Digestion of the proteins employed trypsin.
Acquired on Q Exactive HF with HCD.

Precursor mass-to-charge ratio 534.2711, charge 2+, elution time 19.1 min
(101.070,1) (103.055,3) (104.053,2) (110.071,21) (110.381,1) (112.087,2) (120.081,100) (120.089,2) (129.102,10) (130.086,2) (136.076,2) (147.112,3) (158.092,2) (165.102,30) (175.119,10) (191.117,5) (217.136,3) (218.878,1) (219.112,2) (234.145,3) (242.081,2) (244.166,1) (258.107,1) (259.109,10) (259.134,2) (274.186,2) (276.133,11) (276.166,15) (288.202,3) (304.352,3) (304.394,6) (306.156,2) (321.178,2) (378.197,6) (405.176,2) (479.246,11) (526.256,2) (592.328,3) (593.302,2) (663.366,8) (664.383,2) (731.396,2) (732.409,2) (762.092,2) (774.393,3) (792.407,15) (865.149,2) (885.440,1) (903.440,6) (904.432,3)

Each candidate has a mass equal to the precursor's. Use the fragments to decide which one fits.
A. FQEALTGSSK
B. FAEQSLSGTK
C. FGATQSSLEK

Choice A, FQEALTGSSK. The number of matched b and y ions is 10 for A, 3 for B and 3 for C.

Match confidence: 99%
Peak assignments:
m/z 147.112: y1+
m/z 234.145: y2+
m/z 321.178: y3+
m/z 378.197: y4+
m/z 479.246: y5+
m/z 592.328: y6+
m/z 663.366: y7+
m/z 792.407: y8+
m/z 276.133: b2+
m/z 405.176: b3+
m/z 129.102: y1-H2O+
m/z 130.086: y1-NH3+
m/z 774.393: y8-H2O+
m/z 903.440: y9-NH3+
m/z 259.109: b2-NH3+
m/z 258.107: int QE
m/z 101.070: imm(Q)
m/z 120.081: imm(F)